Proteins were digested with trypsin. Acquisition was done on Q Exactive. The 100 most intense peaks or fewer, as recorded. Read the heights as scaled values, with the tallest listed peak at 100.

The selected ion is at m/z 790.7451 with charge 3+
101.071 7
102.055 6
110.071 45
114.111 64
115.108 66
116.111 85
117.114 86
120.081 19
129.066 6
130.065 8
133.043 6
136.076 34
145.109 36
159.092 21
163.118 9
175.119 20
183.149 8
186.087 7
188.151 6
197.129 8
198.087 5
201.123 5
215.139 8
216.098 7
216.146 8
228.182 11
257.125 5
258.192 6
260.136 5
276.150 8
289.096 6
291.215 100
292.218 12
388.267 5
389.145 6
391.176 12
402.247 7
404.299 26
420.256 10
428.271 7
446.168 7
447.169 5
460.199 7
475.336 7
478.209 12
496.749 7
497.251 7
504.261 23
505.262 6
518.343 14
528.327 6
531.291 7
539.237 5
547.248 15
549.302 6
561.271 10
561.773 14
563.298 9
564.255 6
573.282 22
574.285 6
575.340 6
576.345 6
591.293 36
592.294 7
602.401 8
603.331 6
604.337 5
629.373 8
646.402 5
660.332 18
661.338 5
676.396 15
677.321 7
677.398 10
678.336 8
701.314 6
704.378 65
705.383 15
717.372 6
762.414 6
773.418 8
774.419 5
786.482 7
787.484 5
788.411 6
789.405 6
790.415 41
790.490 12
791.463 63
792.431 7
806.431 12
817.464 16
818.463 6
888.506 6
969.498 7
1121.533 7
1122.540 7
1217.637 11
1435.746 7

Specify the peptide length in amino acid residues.
It contains 18 residues.

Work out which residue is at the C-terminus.
Lysine [K].

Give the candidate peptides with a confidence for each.
[iTRAQ4plex]-MDSLLIAGQINTYC[Carbamidomethyl]QNIK[iTRAQ4plex], fairly high, 90%

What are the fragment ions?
{"291.215": "y1", "404.299": "y2", "518.343": "y3", "646.402": "y4", "806.431": "y5", "969.498": "y6", "276.150": "b1", "391.176": "b2", "478.209": "b3", "591.293": "b4", "704.378": "b5", "817.464": "b6", "888.506": "b7", "629.373": "y4-NH3", "460.199": "b3-H2O", "573.282": "b4-H2O", "563.298": "a4", "257.125": "AGQ internal", "101.071": "immonium Q", "133.043": "immonium C(cam)", "136.076": "immonium Y", "145.109": "cleaved tag", "114.111": "reporter", "115.108": "reporter", "116.111": "reporter", "117.114": "reporter", "292.218": "y1 M+1", "574.285": "b4-H2O M+1", "592.294": "b4 M+1", "705.383": "b5 M+1", "818.463": "b6 M+1"}